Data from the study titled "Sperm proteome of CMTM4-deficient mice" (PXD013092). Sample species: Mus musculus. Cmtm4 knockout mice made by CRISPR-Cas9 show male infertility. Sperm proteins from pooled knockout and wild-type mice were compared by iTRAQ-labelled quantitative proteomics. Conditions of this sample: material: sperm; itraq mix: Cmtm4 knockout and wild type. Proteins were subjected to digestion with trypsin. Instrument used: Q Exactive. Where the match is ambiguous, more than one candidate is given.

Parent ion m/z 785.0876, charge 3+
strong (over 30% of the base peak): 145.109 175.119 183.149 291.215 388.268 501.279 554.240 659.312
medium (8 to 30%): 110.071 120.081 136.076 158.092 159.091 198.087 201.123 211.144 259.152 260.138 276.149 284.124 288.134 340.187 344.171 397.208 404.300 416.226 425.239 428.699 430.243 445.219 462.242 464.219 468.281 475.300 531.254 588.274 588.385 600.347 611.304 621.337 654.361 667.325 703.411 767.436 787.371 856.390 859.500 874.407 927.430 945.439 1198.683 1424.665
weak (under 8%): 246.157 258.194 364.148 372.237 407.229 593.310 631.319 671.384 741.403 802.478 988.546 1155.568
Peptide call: (+144.10)-AAEN(+0.98)GAQSAPLPLEGVDISPK(+144.10), probability 0.99
Elemental formula: C97[13C]6H169N25[15N]2O35; Precursor mass error: -0.3 ppm; Protein: Peptidyl-prolyl cis-trans isomerase FKBP4 (Fkbp4, P30416); Taxon: Mus musculus; Order taken from the database: A1-E3, P10-L11, P12-L13
Fragment ions: y2 (388.27), y1 (291.22), internal-PL-CO (183.15), b6 (659.31), tag ion (145.11), y3 (475.30), internal-PL (211.14), b9-H2O (927.43), b4 (531.25), b7 (787.37), b5 (588.27), b8-H2O (856.39), b9 (945.44), y4 (588.39), y5 (703.41), b3 (416.23), y10 (1198.68), y7 (859.50), internal-PLE (340.19), b8 (874.41), internal-PLEGVD (611.30), internal-IS (201.12), internal-PLEG (397.21), b11 (1155.57), y8 (988.55), y6 (802.48), a6 (631.32)